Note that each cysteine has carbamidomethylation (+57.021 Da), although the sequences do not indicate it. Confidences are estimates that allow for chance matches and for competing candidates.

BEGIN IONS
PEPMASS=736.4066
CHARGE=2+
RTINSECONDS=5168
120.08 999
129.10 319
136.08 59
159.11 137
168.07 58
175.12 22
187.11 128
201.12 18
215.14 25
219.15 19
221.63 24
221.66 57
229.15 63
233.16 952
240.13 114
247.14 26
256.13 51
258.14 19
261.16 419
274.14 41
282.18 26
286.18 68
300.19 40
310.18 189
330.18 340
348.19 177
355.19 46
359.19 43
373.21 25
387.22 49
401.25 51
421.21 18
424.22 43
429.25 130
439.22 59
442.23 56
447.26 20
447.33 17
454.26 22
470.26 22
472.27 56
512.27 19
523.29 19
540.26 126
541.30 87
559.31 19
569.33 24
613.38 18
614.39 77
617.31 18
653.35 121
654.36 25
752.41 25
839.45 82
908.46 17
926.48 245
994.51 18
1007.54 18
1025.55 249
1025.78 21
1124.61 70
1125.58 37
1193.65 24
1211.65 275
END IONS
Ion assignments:
m/z 310.18: y2
m/z 439.22: y3
m/z 540.26: y4
m/z 653.35: y5
m/z 752.41: y6
m/z 839.45: y7
m/z 926.48: y8
m/z 1025.55: y9
m/z 1124.61: y10
m/z 1211.65: y11
m/z 261.16: b2
m/z 348.19: b3
m/z 447.26: b4
m/z 421.21: y3-18
m/z 908.46: y8-18
m/z 1007.54: y9-18
m/z 1193.65: y11-18
m/z 654.36: y12-17^2+
m/z 330.18: b3-18
m/z 429.25: b4-18
m/z 233.16: a2
m/z 159.11: internal-SV-28
m/z 187.11: internal-SV
m/z 201.12: internal-LS
m/z 215.14: internal-LT
m/z 240.13: internal-EK-18
m/z 256.13: internal-VSS-18
m/z 258.14: internal-EK
m/z 274.14: internal-VSS
m/z 282.18: internal-LSV-18
m/z 286.18: internal-SVV
m/z 300.19: internal-LSV
m/z 359.19: internal-TEK
m/z 373.21: internal-SVVS
m/z 387.22: internal-SSVL
m/z 472.27: internal-LTEK
m/z 120.08: imm F
m/z 136.08: imm Y
Candidate: FLSVVSSVLTEKY
Confidence: 99%
Formula: C69H110N14O21; Calculated mass: 1470.7970 Da; Protein: Hemoglobin subunit zeta (HBZ, P02008); Neutral mass: 1470.799 Da; Residues whose order the peaks leave open: F1-L2, K12-Y13

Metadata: Material from Homo sapiens was analysed. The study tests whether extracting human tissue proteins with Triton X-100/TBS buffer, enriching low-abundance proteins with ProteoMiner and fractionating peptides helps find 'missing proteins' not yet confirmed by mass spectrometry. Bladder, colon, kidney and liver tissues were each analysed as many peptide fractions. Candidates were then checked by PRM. Recorded for this sample: material: liver tissue; method: LC-MS/MS, Q Exactive HF. Acquired with HCD fragmentation.